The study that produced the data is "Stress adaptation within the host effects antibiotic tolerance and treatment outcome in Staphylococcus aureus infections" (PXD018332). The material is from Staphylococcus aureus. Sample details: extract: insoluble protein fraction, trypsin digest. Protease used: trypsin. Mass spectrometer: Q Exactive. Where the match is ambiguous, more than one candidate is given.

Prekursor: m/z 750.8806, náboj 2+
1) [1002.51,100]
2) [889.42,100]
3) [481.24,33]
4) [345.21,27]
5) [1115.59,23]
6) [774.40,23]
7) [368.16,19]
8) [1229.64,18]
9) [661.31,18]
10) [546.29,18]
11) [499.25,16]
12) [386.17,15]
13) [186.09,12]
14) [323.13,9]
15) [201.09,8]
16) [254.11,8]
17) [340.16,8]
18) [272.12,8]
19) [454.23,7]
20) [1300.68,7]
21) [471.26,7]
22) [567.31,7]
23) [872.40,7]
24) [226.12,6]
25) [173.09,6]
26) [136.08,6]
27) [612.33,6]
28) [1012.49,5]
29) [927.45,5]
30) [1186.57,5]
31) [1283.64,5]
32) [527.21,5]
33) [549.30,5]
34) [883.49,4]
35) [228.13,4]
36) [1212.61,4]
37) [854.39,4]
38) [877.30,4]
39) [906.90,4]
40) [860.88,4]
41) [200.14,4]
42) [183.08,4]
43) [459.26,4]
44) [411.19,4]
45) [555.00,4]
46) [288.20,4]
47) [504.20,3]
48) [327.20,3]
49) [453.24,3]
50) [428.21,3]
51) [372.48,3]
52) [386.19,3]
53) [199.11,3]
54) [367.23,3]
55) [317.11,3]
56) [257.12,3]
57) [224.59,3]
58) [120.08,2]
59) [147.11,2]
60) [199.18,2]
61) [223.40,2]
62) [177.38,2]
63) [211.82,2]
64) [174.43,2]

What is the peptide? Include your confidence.
EAANLIDLDSNPTK
ID confidence: secure, 99%

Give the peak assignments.
y(1)+ at 147.11; a(2)+ at 173.09; b(2)-H2O+ at 183.08; internal AN at 186.09; internal PT at 199.11; internal NL-CO at 200.14; b(2)+ at 201.09; internal NL at 228.13; b(3)-H2O+ at 254.11; internal AAN at 257.12; b(3)+ at 272.12; y(3)-H2O+ at 327.20; y(3)+ at 345.21; b(4)-H2O+ at 368.16; b(4)+ at 386.17; y(4)+ at 459.26; a(5)+ at 471.26; b(5)-H2O+ at 481.24; b(5)+ at 499.25; y(5)+ at 546.29; y(10)-H2O++ at 549.30; b(6)+ at 612.33; y(6)+ at 661.31; y(7)+ at 774.40; y(8)-NH3+ at 872.40; y(8)+ at 889.42; y(9)+ at 1002.51; y(10)+ at 1115.59; y(11)-NH3+ at 1212.61; y(11)+ at 1229.64; y(12)-NH3+ at 1283.64; y(12)+ at 1300.68